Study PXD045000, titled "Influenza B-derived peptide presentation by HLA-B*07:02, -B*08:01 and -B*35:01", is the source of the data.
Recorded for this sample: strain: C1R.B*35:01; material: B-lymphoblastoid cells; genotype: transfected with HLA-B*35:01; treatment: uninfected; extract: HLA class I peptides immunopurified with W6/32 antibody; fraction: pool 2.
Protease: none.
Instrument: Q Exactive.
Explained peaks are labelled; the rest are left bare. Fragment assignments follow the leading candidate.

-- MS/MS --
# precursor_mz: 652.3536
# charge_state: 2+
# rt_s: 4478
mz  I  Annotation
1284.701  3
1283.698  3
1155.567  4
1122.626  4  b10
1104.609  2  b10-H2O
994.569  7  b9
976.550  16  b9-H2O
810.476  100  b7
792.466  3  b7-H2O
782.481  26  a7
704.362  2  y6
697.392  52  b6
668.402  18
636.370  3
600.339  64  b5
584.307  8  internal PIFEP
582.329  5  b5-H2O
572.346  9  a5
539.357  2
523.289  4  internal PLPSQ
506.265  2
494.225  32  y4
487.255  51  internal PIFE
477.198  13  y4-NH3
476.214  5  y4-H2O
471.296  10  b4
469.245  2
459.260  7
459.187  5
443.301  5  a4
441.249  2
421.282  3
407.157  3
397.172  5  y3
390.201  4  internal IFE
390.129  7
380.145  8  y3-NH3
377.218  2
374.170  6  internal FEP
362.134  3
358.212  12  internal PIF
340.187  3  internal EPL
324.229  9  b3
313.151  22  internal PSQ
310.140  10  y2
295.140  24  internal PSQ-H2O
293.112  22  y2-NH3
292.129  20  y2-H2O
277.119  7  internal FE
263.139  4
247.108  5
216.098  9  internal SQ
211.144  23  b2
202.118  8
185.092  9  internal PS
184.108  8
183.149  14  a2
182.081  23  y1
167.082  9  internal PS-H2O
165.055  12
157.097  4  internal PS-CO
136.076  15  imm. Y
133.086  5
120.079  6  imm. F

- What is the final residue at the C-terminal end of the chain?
  Tyrosine, symbol Y.

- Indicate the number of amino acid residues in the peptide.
  It has 11 residues.

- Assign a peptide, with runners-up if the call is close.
  IPIFEPLPSQY
Conf.: good